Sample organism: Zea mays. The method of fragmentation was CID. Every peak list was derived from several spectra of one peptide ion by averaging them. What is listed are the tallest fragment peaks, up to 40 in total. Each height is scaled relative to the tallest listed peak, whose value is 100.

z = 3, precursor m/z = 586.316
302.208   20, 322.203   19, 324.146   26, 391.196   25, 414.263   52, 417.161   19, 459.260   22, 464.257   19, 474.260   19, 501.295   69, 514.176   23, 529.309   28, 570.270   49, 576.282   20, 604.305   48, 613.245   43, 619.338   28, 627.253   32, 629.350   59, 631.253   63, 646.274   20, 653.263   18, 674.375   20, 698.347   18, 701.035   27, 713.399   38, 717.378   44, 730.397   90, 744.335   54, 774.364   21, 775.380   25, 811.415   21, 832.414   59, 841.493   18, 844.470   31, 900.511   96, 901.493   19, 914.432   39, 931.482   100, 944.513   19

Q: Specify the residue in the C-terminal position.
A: Lysine, written K.

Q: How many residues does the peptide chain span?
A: 17 residues.

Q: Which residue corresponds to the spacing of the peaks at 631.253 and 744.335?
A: The interval measures 113.082 and matches leucine or isoleucine (L/I), residue mass 113.084.

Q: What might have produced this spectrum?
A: TGEDVEILGLTQSGPLK
Reliability: 0.99
Next best: nothing close

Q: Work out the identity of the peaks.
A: 414.26 is y4, 501.30 is y5, 613.25 is b6-18, 629.35 is y6, 631.25 is b6, 730.40 is y7, 744.34 is b7, 900.51 is y9, 914.43 is b9

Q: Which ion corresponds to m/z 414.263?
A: You are looking at y4 at m/z 414.263, which corresponds to the last 4 residues (GPLK), charge 1+.

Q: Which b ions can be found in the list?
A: b6, b7 and b9.

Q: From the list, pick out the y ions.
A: y4, y5, y6, y7 and y9.